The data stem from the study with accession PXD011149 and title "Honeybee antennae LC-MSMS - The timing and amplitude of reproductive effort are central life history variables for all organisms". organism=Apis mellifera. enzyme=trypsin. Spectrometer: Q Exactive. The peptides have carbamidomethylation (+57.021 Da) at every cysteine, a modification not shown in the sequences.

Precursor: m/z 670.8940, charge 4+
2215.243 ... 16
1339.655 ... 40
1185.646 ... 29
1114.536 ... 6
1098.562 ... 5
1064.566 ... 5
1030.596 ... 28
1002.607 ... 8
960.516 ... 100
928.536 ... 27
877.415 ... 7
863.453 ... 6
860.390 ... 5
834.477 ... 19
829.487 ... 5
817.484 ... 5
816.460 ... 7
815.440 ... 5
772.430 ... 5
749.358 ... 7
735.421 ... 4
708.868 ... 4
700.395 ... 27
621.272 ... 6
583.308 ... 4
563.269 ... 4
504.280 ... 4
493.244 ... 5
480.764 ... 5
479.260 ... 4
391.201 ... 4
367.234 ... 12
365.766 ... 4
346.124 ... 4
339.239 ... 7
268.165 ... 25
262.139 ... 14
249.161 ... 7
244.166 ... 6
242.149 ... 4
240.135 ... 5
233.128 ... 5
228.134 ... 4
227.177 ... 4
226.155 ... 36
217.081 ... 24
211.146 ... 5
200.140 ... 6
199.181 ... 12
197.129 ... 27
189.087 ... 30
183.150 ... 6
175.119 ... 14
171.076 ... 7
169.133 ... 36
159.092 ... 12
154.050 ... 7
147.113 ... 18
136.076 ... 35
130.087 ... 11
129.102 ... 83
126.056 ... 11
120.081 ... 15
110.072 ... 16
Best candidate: VPVAVPVDRPVAVPVPKPYPVEVTR
Reliability: 90%
Mods: none
Theoretical neutral mass: 2679.5476 Da
Precursor mass error: -0.3 ppm
Matched intensity: 42%
Backbone bonds with an ion: 10 of 24
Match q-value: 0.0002
Source protein: Tetra-peptide repeat homeobox protein 1 (100578625, A0A7M7GBH3)
Taxon: Apis mellifera
Precursor neutral mass: 2679.547 Da
Ion assignments:
imm Y: 136.076
a2: 169.133
y1: 175.119
b2: 197.129
int(PVA): 268.165
a4: 339.239
b4: 367.234
y8²⁺: 480.764
y4: 504.280
y6: 700.395
y15-NH3²⁺: 817.484
y7: 863.453
y8: 960.516
a10: 1002.607
b10: 1030.596
y10: 1185.646
y20: 2215.243